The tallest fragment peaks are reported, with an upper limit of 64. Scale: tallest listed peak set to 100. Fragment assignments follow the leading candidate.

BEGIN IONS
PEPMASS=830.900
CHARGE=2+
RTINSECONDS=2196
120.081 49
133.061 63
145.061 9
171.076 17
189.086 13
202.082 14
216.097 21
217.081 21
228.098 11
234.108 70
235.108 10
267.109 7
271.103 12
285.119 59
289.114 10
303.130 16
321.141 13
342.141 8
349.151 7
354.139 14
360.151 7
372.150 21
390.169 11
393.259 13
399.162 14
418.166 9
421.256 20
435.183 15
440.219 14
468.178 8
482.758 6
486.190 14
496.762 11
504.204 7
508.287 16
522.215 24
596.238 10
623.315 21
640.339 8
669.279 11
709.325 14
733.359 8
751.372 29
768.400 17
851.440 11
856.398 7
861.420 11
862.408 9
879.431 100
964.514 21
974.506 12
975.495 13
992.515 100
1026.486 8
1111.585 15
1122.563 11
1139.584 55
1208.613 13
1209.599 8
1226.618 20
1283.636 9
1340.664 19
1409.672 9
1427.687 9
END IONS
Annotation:
  133.061 y1 +N
  234.108 y2 +T
  321.141 y3 +S
  435.183 y5 +GG
  522.215 y6 +S
  669.279 y7 +F
  421.256 b4
  508.287 b5 +S
  623.315 b6 +D
  751.372 b7 +Q
  879.431 b8 +Q
  440.219 b8++
  992.515 b9 +L
  496.762 b9++
  1139.584 b10 +F
  1226.618 b11 +S
  1283.636 b12 +G
  1340.664 b13 +G
  1427.687 b14 +S
  216.097 y2-H2O
  217.081 y2-NH3
  303.130 y3-H2O
  360.151 y4-H2O
  504.204 y6-H2O
  733.359 b7-H2O
  861.420 b8-H2O
  862.408 b8-NH3
  974.506 b9-H2O
  975.495 b9-NH3
  1122.563 b10-NH3
  1208.613 b11-H2O
  1209.599 b11-NH3
  1409.672 b14-H2O
  393.259 a4
  851.440 a8
  964.514 a9
  1111.585 a10
  145.061 internal-SG
  171.076 internal-ST-H2O
  189.086 internal-ST
  202.082 internal-SGG
  235.108 internal-FS
  289.114 internal-SGGS
  349.151 internal-FSGG
  372.150 internal-DQQ
  120.081 Imm-F
Leading candidate: GLLHSDQQLFSGGSTN (confidence 99%)
Mods: none | Molecular formula: C70H109N21O26 | Calculated mass: 1659.7853 Da | Precursor neutral mass: 1659.785 Da | Peptide ends: one end was not made by the enzyme | Order taken from the database: G1-H4

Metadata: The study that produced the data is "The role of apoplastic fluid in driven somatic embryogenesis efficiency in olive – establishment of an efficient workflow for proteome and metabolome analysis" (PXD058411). Taxonomy: Olea europaea subsp. europaea. Enzyme: trypsin. Run on Orbitrap Exploris 240.